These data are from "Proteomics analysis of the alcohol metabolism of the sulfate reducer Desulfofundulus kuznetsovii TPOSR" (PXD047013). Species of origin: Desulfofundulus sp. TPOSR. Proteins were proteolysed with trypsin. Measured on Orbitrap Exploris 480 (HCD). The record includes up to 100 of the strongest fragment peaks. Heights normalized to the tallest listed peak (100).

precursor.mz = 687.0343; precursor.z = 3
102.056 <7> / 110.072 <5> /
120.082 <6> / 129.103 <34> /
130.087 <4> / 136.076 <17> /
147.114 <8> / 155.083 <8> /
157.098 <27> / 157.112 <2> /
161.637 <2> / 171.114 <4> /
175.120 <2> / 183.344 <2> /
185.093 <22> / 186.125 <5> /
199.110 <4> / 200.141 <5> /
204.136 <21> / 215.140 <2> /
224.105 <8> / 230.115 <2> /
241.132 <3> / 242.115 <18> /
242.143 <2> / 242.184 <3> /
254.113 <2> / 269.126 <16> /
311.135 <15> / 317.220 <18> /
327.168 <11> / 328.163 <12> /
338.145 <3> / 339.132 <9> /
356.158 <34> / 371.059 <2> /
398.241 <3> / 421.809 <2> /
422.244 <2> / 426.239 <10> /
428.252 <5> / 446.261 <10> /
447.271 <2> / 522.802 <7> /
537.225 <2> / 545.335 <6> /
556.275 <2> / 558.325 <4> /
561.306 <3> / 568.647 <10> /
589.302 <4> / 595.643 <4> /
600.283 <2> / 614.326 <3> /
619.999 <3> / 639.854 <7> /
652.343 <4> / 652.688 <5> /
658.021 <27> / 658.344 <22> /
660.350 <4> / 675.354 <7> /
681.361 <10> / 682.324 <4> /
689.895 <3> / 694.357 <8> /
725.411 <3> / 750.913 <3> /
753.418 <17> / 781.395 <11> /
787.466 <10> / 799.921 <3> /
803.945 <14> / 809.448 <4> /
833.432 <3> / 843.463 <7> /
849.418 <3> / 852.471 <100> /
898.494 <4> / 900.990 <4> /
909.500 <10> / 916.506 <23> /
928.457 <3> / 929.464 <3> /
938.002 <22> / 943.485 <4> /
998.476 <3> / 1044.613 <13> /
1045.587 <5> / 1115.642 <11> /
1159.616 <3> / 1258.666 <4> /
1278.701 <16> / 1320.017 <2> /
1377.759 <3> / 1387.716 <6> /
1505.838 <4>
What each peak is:
ion	m/z
imm E	102.056
y1-H2O	129.103
y1-NH3	130.087
imm Y	136.076
y1	147.114
internal-PG	155.083
a2	157.098
internal-AV	171.114
b2	185.093
y2-H2O	186.125
internal-PT	199.110
internal-AK	200.141
y2	204.136
b3-H2O	224.105
internal-TGA	230.115
b3	242.115
internal-PGN	269.126
y3	317.220
internal-PTGA	327.168
a4	328.163
b4-H2O	338.145
b4-NH3	339.132
b4	356.158
internal-PTGAV	426.239
y4-H2O	428.252
y4	446.261
y9++	522.802
b6-NH3	537.225
y5	545.335
y10++	558.325
internal-PTGAVY	589.302
y11++	639.854
y19+++	658.021
parent-NH3+++	681.361
b8	682.324
y14++	753.418
b9	781.395
y7	787.466
y15++	803.945
y16-H2O++	843.463
y16++	852.471
y8-H2O	898.494
y17-NH3++	900.990
y17++	909.500
y8	916.506
y18++	938.002
b11-NH3	998.476
y9	1044.613
y10	1115.642
y11	1278.701
y12	1377.759
y14	1505.838
Candidate peptides:
  SPGNPTGAVYAKEELVELGK, very high, 99%
Mods: none | Monoisotopic mass: 2058.0633 Da | Precursor mass error: +8.6 ppm | Explained intensity: 78% | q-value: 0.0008 | From protein: Aminotransferase (SAMN02745219_00479, A0A1M6BQT0) | Protein positions: 171-190 | Precursor neutral mass: 2058.081 Da | Specificity: one end was not made by the enzyme | Residues the ladder does not order: G7-A8, E14-L15